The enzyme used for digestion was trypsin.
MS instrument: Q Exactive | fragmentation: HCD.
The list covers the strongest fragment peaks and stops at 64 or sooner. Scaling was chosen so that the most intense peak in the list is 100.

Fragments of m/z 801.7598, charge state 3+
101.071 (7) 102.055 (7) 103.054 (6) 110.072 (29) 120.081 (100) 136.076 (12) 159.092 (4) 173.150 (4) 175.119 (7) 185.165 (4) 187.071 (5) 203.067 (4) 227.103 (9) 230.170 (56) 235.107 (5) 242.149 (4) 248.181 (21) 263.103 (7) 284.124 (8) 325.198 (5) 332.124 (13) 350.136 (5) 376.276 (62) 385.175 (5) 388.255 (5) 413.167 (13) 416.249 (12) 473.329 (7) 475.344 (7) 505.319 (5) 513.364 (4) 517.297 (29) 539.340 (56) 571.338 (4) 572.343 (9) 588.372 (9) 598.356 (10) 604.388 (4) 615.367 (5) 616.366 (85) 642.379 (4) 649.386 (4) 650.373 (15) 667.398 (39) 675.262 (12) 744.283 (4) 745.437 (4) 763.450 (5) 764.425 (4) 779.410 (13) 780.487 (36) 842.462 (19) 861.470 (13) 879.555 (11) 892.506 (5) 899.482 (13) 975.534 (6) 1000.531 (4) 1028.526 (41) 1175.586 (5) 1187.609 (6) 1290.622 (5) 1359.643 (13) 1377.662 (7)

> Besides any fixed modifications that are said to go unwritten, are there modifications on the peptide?
Yes; a TMT 6/10/11-plex tag on the N-terminus and a TMT 6/10/11-plex tag on K16.

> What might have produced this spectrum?
1. (tmt)-WTVPEGEFDSFVIQYK(tmt): firm

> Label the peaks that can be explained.
101.071 (Imm-Q) | 102.055 (Imm-E) | 120.081 (Imm-F) | 136.076 (Imm-Y) | 159.092 (Imm-W) | 187.071 (int(EG)) | 203.067 (int(DS)) | 227.103 (int(PE)) | 230.170 (intact tag) | 235.107 (int(SF)) | 242.149 (int(IQ)) | 263.103 (int(FD)) | 284.124 (int(PEG)) | 332.124 (int(FDS-H2O)) | 350.136 (int(FDS)) | 376.276 (y1) | 388.255 (a1) | 413.167 (int(PEGE)) | 416.249 (b1) | 517.297 (b2) | 539.340 (y2) | 588.372 (a3) | 598.356 (b3-H2O) | 616.366 (b3) | 649.386 (y3-H2O) | 650.373 (y3-NH3) | 667.398 (y3) | 675.262 (int(PEGEFD)) | 763.450 (y4-NH3) | 780.487 (y4) | 842.462 (b5) | 879.555 (y5) | 899.482 (b6) | 1000.531 (a7) | 1028.526 (b7) | 1175.586 (b8) | 1290.622 (b9) | 1359.643 (b10-H2O) | 1377.662 (b10)

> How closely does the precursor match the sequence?
The mass error is +0.5 ppm, as the calculated m/z is 801.7594.

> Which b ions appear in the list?
b1, b2, b3, b5, b6, b7, b8, b9 and b10.

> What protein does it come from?
Tenascin-X (TNXB, P22105), residues 1082 to 1097.